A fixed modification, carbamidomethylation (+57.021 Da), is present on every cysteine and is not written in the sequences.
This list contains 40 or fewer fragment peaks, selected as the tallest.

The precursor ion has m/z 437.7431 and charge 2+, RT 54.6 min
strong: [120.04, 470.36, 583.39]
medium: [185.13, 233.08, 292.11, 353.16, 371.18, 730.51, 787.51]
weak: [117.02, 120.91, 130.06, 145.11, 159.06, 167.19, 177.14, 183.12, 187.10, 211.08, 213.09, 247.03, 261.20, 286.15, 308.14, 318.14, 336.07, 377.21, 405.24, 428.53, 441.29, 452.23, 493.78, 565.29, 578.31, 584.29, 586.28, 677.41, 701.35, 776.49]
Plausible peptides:
* SGFLVWR(+10) (very strong, 99%)
Calculated monoisotopic mass: 873.4736 Da; Intensity explained: 83%; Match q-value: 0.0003; Order not shown by the fragments: none
Peak labels:
117.02  a2
120.04  Imm-F
145.11  b2
159.06  Imm-W
167.19  y1-H2O
185.13  y1
292.11  b3
353.16  y2-H2O
371.18  y2
377.21  a4
405.24  b4
452.23  y3-H2O
470.36  y3
583.39  y4
584.29  y4 isotope
730.51  y5
787.51  y6

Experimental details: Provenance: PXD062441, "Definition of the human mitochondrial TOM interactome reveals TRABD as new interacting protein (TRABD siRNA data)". Biological source: Homo sapiens. Experimental condition: strain: HEK293 Flp-In T-REx; material: whole cell lysate; medium: SILAC DMEM high glucose with 10% dialyzed FBS; time: 72 h after siRNA transfection; silac mix: TRABD siRNA versus non-targeting siRNA. Digestion of the proteins employed trypsin. MS2 spectra: HCD, acquired on Orbitrap Ascend. MS2 resolution: low (0.5 m/z tolerance).